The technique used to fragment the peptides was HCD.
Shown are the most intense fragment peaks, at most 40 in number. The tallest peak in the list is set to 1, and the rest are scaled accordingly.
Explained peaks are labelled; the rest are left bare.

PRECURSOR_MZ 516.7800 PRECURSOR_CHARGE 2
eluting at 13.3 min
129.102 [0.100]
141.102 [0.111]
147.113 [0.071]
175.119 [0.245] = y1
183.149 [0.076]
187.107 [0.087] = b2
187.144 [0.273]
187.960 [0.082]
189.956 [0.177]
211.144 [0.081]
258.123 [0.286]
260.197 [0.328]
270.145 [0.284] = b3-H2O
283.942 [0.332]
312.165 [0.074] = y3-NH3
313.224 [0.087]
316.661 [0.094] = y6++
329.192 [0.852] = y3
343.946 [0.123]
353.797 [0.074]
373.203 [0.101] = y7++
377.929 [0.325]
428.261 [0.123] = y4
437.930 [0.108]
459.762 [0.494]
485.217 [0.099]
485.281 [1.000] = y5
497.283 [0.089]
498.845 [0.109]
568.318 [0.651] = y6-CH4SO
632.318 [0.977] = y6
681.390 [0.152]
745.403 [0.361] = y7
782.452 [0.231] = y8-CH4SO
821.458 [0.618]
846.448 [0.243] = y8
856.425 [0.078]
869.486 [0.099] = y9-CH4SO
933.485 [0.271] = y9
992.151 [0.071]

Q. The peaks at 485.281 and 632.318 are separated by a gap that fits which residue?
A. Gap 147.037: methionine (M) with oxidation, residue mass 147.035.

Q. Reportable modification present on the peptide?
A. Yes. Modification(s): oxidation on M5.

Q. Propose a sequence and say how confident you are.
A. VSTLM[Oxidation]GVPGR
Confidence: 0.99
Other candidates: none